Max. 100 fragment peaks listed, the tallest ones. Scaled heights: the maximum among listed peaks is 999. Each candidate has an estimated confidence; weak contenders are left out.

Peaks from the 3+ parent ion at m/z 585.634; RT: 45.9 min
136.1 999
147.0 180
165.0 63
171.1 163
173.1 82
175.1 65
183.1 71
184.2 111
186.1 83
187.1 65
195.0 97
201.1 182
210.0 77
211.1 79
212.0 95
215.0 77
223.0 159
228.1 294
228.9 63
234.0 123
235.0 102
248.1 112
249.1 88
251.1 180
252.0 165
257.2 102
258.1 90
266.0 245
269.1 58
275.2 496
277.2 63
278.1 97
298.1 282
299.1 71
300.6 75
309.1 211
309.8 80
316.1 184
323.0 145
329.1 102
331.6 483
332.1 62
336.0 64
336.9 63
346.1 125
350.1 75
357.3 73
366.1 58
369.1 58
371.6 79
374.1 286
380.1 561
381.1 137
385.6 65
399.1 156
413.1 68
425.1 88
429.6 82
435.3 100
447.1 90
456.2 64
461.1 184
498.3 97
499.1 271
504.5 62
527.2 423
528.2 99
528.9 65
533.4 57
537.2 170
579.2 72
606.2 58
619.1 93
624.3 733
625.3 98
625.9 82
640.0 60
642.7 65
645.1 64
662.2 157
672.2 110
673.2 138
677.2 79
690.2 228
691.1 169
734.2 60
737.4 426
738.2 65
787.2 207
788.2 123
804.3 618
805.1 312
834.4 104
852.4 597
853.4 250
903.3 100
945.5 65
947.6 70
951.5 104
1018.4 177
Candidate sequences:
1) AGHNFYNVDLSYVKK | very strong
Calculated monoisotopic mass: 1753.8788 Da
Share of listed intensity explained: 49%
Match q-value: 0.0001
Observed mass: 1753.880 Da
Peaks accounted for: 136.1 = Y immonium, 147.0 = y1, 248.1 = b3-H2O, 257.2 = y2-H2O, 266.0 = b3, 275.2 = y2, 374.1 = y3, 380.1 = b4, 381.1 = b4 13C, 527.2 = b5, 528.2 = b5 13C, 533.4 = y9 2+, 537.2 = y4, 624.3 = y5, 625.3 = y5 13C, 672.2 = b6-H2O, 673.2 = b6-NH3, 690.2 = b6, 737.4 = y6, 738.2 = y6 13C, 804.3 = b7, 805.1 = b7 13C, 852.4 = y7, 853.4 = y7 13C, 903.3 = b8, 951.5 = y8, 1018.4 = b9

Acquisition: The protein sample was treated with trypsin for digestion. Fragmentation = HCD. The fragment scans are low resolution (about ±0.5 m/z).